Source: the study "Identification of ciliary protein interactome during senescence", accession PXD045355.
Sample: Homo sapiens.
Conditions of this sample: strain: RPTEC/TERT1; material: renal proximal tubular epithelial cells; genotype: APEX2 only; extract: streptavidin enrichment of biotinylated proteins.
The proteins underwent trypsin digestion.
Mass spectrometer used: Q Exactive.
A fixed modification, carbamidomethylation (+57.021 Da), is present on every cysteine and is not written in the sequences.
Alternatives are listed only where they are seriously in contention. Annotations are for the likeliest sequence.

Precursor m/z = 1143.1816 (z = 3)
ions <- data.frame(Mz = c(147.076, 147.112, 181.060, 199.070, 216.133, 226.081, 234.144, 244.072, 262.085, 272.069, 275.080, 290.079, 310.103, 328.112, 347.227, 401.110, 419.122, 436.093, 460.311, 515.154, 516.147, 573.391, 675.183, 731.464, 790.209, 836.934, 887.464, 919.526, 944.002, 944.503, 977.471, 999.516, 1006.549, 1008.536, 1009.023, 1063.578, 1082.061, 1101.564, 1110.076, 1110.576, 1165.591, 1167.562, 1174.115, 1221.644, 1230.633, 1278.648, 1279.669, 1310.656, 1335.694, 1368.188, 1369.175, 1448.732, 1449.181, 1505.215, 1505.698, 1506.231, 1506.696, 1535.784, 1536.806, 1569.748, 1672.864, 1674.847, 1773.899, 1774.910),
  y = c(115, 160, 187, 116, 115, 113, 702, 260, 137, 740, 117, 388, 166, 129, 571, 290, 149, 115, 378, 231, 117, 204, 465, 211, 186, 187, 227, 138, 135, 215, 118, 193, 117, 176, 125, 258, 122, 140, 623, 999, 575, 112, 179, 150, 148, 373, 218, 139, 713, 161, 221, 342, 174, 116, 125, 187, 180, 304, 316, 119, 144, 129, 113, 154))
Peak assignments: [(147.112, "y1 +K"), (234.144, "y2 +S"), (347.227, "y3 +I"), (460.311, "y4 +L"), (573.391, "y5 +L"), (731.464, "y7 +GT"), (919.526, "y9 +GM"), (1006.549, "y10 +S"), (1063.578, "y11 +G"), (1221.644, "y13 +GT"), (1335.694, "y15 +GG"), (1672.864, "y18 +HSL"), (836.934, "y18^2+"), (1773.899, "y19 +T"), (887.464, "y19^2+"), (944.002, "y20^2+ +L"), (1110.076, "y23^2+ +GFQ"), (1174.115, "y24^2+ +Q"), (1230.633, "y25^2+ +L"), (1310.656, "y26^2+ +C"), (1368.188, "y27^2+ +D"), (1505.215, "y29^2+ +NC"), (1569.748, "y30^2+ +E"), (290.079, "b2 +EC"), (419.122, "b3 +E"), (216.133, "y2-H2O"), (999.516, "y21-NH3^2+"), (1101.564, "y23-NH3^2+"), (1165.591, "y24-NH3^2+"), (272.069, "b2-H2O"), (401.110, "b3-H2O"), (515.154, "b4-H2O"), (675.183, "b5-H2O"), (790.209, "b6-H2O"), (262.085, "a2"), (275.080, "internal-NC"), (436.093, "internal-CDC"), (944.503, "y20^2+ M+1"), (1110.576, "y23^2+ M+1"), (1774.910, "y19 M+1")]
First choice: ECENCDCLQGFQLTHSLGGGTGSGMGTLLISK
Conf.: 99%
Mods: only the fixed ones; Molecular formula: C140H227N41O51S4; Theoretical neutral mass: 3426.5312 Da; Share of listed intensity explained: 71%; Bond coverage: 21 of 31; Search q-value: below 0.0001; Protein: Tubulin beta-3 chain (TUBB3, Q13509); Species: Homo sapiens; Precursor neutral mass: 3426.523 Da; Order not shown by the fragments: E1-C2, N4-C5, G10-Q12, H15-L17, G20-T21, G24-M25, G26-T27